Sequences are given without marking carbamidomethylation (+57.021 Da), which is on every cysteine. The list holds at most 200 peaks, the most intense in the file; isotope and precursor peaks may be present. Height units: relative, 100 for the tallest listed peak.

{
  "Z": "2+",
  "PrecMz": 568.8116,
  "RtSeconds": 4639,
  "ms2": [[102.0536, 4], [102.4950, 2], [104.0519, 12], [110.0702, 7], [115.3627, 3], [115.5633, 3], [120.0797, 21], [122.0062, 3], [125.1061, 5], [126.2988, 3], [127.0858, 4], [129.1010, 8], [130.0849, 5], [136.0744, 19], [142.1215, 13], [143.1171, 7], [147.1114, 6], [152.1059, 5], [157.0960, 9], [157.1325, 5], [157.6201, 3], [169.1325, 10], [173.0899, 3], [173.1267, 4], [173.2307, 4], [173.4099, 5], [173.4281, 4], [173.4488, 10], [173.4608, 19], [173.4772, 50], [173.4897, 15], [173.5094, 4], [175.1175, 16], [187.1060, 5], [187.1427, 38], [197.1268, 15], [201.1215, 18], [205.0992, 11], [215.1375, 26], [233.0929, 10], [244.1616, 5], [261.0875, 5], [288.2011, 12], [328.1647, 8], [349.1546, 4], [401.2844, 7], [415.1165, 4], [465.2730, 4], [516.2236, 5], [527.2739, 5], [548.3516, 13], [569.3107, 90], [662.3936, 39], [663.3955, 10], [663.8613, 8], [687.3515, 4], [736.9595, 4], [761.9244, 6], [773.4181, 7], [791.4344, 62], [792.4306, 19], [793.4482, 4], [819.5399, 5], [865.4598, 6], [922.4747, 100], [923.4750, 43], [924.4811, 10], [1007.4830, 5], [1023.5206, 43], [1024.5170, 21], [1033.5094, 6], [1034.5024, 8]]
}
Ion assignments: y1 +R 175.1175 | y2 +L 288.2011 | y3 +I 401.2844 | y4 +F 548.3516 | y5 +N 662.3936 | y6 +E 791.4344 | y7 +M 922.4747 | y8 +T 1023.5206 | b2 +LT 215.1375 | y6-H2O 773.4181 | b2-H2O 197.1268 | b3-H2O 328.1647 | a2 187.1427 | int. TM-CO 205.0992 | int. TM 233.0929 | int. ME 261.0875 | imm E 102.0536 | imm M 104.0519 | imm F 120.0797 | y5 isotope 663.3955 | y6 isotope 792.4306 | y7 isotope 923.4750 | y7 2nd isotope 924.4811 | y8 isotope 1024.5170
Top hit: LTMENFILR (prob. 0.99)
Chemical formula: C51H85N13O14S
Monoisotopic mass: 1135.6060 Da
Intensity explained: 56%
Bond coverage: 8 of 8
Protein: tRNA selenocysteine-associated protein 1 (ROHU_000639, A0A498P5M4)
Species: Labeo rohita
Neutral mass: 1135.609 Da
Order not shown by the fragments: none

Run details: The sample was taken from Labeo rohita. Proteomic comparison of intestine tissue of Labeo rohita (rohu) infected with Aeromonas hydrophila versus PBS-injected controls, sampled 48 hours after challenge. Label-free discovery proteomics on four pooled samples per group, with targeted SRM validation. Recorded for this sample: material: intestine tissue; treatment: vehicle (PBS injection); time: 48 hours post infection. Peptides were produced with trypsin as the protease. Instrument: Orbitrap Fusion, HCD.